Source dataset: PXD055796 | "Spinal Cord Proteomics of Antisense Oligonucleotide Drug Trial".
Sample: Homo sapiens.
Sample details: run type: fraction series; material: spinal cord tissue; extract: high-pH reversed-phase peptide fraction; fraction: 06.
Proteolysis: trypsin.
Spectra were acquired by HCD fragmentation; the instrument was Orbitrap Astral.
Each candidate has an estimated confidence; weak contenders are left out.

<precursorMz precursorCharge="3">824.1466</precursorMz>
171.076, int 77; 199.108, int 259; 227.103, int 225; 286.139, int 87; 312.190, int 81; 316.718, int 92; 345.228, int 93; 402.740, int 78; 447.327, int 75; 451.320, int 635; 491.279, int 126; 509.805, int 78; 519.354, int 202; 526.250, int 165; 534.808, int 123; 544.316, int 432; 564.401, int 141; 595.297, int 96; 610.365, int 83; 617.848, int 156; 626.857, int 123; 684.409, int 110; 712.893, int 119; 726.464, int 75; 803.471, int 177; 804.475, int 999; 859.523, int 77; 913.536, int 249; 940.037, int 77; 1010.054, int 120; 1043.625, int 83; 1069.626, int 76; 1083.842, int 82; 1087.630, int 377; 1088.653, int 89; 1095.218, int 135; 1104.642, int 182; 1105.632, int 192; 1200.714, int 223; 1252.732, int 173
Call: (+304.21)-TILGDITSIPELADYIK(+304.21)
Probability correct: 0.90
Theoretical neutral mass: 2469.4227 Da
Error: -1.9 ppm
Explained intensity: 60%
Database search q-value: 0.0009
From protein: Fermitin family homolog 2 (FERMT2, Q96AC1)
Species: Homo sapiens
Stretches of unproven order: T1-I2, L3-D5, I6-S8, P10-L12, A13-Y15
Annotated peaks: 199.108: internal-PE-CO; 227.103: internal-PE; 286.139: internal-LGD; 451.320: y_1; 519.354: b_2; 526.250: internal-PELAD; 564.401: y_2; 617.848: y_8-H2O++; 626.857: y_8++; 804.475: b_5; 913.536: y_5; 1087.630: b_8-H2O; 1105.632: b_8; 1200.714: b_9-H2O; 1252.732: y_8